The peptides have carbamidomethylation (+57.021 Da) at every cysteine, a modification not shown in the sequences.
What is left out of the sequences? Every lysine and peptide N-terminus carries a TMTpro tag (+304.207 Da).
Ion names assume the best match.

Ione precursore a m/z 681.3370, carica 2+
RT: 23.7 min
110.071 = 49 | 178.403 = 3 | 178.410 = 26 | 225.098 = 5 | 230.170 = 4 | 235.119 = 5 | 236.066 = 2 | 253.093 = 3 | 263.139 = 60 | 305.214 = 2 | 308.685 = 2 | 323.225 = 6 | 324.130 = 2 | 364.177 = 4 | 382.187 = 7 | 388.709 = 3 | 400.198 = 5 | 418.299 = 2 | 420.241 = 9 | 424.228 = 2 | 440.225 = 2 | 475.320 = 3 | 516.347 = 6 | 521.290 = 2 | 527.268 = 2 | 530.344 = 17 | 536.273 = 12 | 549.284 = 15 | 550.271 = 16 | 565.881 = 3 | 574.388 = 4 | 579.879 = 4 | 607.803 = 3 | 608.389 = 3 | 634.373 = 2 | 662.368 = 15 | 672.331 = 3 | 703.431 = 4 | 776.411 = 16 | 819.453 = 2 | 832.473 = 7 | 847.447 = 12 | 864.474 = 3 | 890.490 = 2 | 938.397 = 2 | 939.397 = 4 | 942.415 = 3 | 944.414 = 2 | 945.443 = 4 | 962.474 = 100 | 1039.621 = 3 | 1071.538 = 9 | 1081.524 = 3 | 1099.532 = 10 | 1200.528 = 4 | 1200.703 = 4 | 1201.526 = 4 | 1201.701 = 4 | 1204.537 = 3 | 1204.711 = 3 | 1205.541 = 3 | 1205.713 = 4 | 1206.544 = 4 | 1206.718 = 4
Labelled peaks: 263.14 is y2 +PF; 400.20 is y3 +H; 420.24 is b1 +D; 549.28 is b2 +E; 662.37 is b3 +L; 776.41 is b4 +N; 847.45 is b5 +A; 962.47 is b6 +D; 1099.53 is b7 +H; 550.27 is b7^2+; 382.19 is y3-H2O; 945.44 is b6-NH3; 1081.52 is b7-H2O; 521.29 is a2; 634.37 is a3; 819.45 is a5; 1071.54 is a7; 672.33 is precursor-H2O^2+; 225.10 is int DH-CO; 235.12 is int HP; 253.09 is int DH; 324.13 is int ADH; 110.07 is imm(H); 305.21 is intact tag
Rank 1: DELNADHPF (0.99)
PTMs: only the fixed ones; Monoisotopic mass: 1360.6584 Da; Mass error: +0.8 ppm; Intensity explained: 67%; Peptide ends: one end was not made by the enzyme

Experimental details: Sample organism: Homo sapiens. Peptides were produced with trypsin as the protease. Fragmentation was carried out by HCD, with Orbitrap Fusion Lumos as the instrument.